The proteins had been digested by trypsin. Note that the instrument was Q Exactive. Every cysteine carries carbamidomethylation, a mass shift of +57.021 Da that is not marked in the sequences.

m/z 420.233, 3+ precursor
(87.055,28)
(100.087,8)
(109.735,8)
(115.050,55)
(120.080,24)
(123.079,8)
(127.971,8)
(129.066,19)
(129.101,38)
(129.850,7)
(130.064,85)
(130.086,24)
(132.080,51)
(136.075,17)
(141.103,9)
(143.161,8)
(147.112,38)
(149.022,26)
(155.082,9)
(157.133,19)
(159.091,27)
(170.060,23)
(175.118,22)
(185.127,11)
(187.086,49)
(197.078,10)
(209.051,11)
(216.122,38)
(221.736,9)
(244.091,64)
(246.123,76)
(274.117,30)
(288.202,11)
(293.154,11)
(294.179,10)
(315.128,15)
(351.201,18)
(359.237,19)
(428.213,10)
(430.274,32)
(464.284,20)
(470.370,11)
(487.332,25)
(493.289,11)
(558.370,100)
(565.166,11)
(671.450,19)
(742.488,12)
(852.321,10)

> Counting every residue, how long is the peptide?
12 residues long.

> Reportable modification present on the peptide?
Modifications to report: none.

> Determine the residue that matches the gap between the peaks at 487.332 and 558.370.
Taking the difference yields 71.038, in agreement with alanine (A), residue mass 71.037.

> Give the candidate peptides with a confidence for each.
SWAGDALAALRK 99%

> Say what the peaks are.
[(558.370, "y5"), (246.123, "a2"), (244.091, "internal-AGD"), (129.101, "y1-H2O"), (147.112, "y1"), (274.117, "b2"), (159.091, "imm W"), (487.332, "y4"), (130.086, "y1-NH3"), (671.450, "y6"), (315.128, "internal-AGDA"), (742.488, "y7"), (493.289, "y10 2+")]

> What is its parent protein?
Uncharacterized protein (NITMOv2_1932, A0A0K2GBK6), residues 2 to 13.